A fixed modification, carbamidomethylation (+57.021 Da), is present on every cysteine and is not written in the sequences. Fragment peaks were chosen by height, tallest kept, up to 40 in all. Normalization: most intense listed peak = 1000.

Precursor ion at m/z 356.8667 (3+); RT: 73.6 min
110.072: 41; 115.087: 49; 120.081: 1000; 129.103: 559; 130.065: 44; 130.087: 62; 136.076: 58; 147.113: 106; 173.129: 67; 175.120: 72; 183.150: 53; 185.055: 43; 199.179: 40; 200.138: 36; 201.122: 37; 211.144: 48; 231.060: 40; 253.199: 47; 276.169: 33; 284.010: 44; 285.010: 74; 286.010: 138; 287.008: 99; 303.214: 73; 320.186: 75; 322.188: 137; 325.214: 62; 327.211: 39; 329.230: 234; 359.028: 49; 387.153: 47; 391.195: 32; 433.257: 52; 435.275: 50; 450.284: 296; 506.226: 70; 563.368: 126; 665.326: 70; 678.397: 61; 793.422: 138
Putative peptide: FKDDLFRK
Estimated confidence: 99%
Molecular formula: C50H77N13O13 | Theoretical neutral mass: 1067.5764 Da | Cleavages seen: 6 of 7 | Protein: Spermatogenesis-associated protein 2 (SPATA2, Q9UM82) | Location: 11-18 | Taxon: Homo sapiens | Observed mass: 1067.578 Da | Order taken from the database: F1-K2
Peak annotations:
| m/z | ion |
|---|---|
| 120.081 | immonium F |
| 129.103 | y1-H2O |
| 450.284 | y3 |
| 793.422 | y6 |
| 563.368 | y4 |
| 147.113 | y1 |
| 303.214 | y2 |
| 506.226 | b4 |
| 130.087 | y1-NH3 |
| 678.397 | y5 |
| 433.257 | y3-NH3 |
| 231.060 | int DD |
| 276.169 | b2 |
| 391.195 | b3 |

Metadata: The sample is from Homo sapiens. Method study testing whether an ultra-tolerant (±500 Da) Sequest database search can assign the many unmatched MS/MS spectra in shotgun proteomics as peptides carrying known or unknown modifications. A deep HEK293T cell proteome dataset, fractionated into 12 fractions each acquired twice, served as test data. Conditions of this sample: strain: HEK293T; material: cells; method: Q Exactive, data-dependent MS/MS. The enzyme used for digestion was trypsin. Fragmentation was done with HCD.